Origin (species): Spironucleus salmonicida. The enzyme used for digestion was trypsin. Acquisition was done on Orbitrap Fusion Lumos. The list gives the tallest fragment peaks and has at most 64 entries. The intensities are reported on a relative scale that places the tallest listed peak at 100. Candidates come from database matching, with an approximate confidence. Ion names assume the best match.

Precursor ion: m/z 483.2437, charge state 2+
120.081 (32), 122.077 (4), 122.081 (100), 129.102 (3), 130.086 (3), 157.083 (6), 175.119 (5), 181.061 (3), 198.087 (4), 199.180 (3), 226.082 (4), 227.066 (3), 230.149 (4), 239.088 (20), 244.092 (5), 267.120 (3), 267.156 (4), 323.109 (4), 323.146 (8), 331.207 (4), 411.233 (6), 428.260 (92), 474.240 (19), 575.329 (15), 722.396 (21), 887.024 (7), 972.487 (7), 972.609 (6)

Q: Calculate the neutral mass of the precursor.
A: 964.473 Da, found by subtracting 1.00728 from the m/z and multiplying the difference by 2.

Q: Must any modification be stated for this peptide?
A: None.

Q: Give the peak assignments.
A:
120.081,F immonium
175.119,y1
226.082,b2-H2O
227.066,b2-NH3
244.092,b2
331.207,y3
411.233,y4-NH3
428.260,y4
474.240,prec-H2O++
575.329,y5
722.396,y6

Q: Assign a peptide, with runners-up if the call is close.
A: QDFFPGVR
Probability: 99%

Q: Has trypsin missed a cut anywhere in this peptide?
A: Zero.

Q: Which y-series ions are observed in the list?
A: y1, y3, y4, y5 and y6.

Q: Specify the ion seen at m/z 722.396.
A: That's y6 at m/z 722.396, in other words the last 6 residues (FFPGVR), charge 1+.

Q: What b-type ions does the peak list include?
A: b2.